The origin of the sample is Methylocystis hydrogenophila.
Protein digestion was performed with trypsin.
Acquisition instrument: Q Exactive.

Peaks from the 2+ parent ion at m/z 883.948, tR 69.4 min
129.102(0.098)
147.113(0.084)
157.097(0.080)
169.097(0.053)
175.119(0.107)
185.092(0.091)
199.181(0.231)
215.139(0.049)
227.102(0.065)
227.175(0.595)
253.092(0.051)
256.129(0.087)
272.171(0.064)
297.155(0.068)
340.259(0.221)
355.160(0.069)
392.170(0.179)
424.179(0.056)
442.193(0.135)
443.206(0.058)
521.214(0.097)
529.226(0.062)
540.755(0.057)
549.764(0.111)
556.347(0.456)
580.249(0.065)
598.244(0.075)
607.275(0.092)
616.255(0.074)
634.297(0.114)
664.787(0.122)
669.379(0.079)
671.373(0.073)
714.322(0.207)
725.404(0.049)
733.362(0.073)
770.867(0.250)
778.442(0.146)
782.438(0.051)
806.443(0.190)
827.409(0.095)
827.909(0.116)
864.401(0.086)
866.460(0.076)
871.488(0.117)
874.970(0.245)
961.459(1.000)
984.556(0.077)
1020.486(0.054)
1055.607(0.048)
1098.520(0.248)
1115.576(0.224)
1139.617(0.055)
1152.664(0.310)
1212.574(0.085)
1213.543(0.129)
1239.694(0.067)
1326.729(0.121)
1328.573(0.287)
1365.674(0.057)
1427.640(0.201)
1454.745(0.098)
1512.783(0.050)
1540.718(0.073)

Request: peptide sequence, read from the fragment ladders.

Neutral precursor mass: 1765.881 Da, from m/z 883.948 at charge 2+.

We read the y series from the C-terminus, starting from water plus a proton (19.018):
y1 175.119: +156.101 = R
y3 392.170: +217.051 = tentatively C(+57.02) + G, order unknown
y4 521.214: +129.044 = E
y5 634.297: +113.083 = L/I
y6 733.362: +99.065 = V
y7 864.401: +131.039 = M
y8 961.459: +97.058 = P
y9 1098.520: +137.061 = H
y10 1213.543: +115.023 = D
y11 1328.573: +115.030 = D
y12 1427.640: +99.067 = V
y13 1540.718: +113.078 = L/I
From the final y ion to the full peptide (MH+): 226.17 = possibly L/I + L/I

b series, N-terminal residue first, counted from a proton (1.007):
b2 227.175: +226.168 = possibly L/I + L/I
b3 340.259: +113.084 = L/I
b(n) 669.379: +329.120 = residues left unassigned
b(n) 806.443: +137.064 = H

These steps get as far as [gap 226.168]LVDDHPMVLE[gap 217.051]R, leaving the gaps open. Each L may be isoleucine.

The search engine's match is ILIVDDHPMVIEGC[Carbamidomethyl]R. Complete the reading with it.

226.168: IL, 226.168 by calculation
217.051: GC[Carbamidomethyl], 217.052 by calculation
Total: 1765.886 Da calculated, 1765.881 Da from the precursor.

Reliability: 99%
Fragment assignments: 961.459 is y8; 227.175 is b2; 1328.573 is y11; 770.867 is y13(2+); 1098.520 is y9; 199.181 is a2; 340.259 is b3; 714.322 is y12(2+); 1427.640 is y12; 806.443 is b7; 392.170 is y3; 778.442 is a7; 1213.543 is y10; 664.787 is y11(2+); 827.909 is y14(2+) 13C; 634.297 is y5; 549.764 is y9(2+); 175.119 is y1; 521.214 is y4; 827.409 is y14(2+); 607.275 is y10(2+); 864.401 is y7; 669.379 is b6; 1540.718 is y13; 733.362 is y6; 540.755 is y9-H2O(2+); 253.092 is internal-DH